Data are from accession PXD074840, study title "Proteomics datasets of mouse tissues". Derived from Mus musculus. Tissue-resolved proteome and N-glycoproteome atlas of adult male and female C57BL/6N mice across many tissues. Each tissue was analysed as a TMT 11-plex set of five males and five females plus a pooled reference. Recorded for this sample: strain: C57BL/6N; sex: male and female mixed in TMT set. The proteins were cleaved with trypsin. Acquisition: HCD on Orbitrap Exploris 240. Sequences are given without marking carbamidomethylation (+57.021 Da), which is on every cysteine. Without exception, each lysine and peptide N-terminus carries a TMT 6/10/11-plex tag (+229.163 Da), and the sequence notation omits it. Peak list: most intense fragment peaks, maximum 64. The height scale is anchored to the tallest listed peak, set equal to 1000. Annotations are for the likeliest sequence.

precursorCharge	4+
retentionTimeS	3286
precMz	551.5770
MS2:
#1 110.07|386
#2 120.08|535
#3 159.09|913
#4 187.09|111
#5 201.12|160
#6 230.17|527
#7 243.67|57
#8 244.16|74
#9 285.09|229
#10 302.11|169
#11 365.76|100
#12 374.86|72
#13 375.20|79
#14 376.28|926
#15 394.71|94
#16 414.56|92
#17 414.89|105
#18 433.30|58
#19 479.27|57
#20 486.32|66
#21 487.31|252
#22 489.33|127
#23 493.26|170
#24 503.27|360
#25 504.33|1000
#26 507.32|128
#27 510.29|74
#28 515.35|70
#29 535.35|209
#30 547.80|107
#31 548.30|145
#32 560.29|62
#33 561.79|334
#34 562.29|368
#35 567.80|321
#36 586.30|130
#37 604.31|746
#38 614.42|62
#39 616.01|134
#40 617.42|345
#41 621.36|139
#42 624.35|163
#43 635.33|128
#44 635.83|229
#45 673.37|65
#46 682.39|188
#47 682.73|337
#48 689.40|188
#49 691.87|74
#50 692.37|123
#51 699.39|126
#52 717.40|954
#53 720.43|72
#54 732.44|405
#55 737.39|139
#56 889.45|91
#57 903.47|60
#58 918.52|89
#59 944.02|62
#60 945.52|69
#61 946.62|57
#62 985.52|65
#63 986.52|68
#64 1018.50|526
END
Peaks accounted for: 376.28: y1+ +K, 365.76: y4++ +VVR, 535.35: y7++ +LPE, 510.29: b4++, 567.80: b5++ +D, 624.35: b6++ +L, 737.39: b8++ +PE, 515.35: y2-NH3+, 614.42: y3-NH3+, 159.09: Imm-W, 230.17: cleaved tag
Shortlist:
  KMWDDLPEVVRK: high
Modified residues: only the fixed ones; Share of listed intensity explained: 24%; Backbone bonds with an ion: 5 of 11; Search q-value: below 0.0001; Order not fixed by the main ion series: K1-D4, P7-E8, V9-R11